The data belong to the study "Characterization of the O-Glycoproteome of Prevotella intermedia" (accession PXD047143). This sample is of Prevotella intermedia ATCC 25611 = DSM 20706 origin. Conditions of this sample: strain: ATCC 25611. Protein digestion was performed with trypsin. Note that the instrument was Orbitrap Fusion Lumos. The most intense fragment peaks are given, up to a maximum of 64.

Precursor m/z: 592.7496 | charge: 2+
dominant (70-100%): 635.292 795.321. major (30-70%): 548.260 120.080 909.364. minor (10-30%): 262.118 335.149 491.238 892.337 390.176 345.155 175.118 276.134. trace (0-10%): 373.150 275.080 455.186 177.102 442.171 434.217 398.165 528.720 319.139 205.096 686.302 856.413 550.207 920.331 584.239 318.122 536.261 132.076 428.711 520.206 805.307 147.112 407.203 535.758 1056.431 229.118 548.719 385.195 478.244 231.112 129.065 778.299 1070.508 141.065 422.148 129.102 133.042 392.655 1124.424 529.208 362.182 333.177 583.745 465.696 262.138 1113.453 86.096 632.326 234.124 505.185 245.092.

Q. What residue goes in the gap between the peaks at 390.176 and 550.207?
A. Delta = 160.031; match: cysteine (C) with carbamidomethylation (residue mass 160.031).

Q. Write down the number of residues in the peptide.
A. Residues: 11.

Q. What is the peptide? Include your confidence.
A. AGFNC(cam)SGGVC(cam)R
Conf.: high, 99%

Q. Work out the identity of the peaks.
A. immonium F (120.080) | b2 (129.065) | immonium C(cam) (133.042) | y1 (175.118) | int(GF-CO) (177.102) | int(GF) (205.096) | int(FN-CO) (234.124) | int(FN) (262.118) | int(NC(cam)) (275.080) | b3 (276.134) | y2-NH3 (318.122) | int(GFN) (319.139) | y2 (335.149) | a4 (362.182) | b4-NH3 (373.150) | b4 (390.176) | y7 2+ (398.165) | int(FNC(cam)) (422.148) | y3 (434.217) | y8 2+ (455.186) | y4 (491.238) | y9-NH3 2+ (520.206) | y9 2+ (528.720) | y5 (548.260) | y10-NH3 2+ (548.719) | b5 (550.207) | p-H2O 2+ (583.745) | p-NH3 2+ (584.239) | y6 (635.292) | y7-NH3 (778.299) | y7 (795.321) | y8-NH3 (892.337) | y8 (909.364) | y9 (1056.431) | y10 (1113.453)
Looks chimeric with: IDVSHEAVADK [z=2] - y1 (147.112) | b2 (229.118) | y2 (262.138) | y3 (333.177) | y6 (632.326) | y8 (856.413) | y10 (1070.508)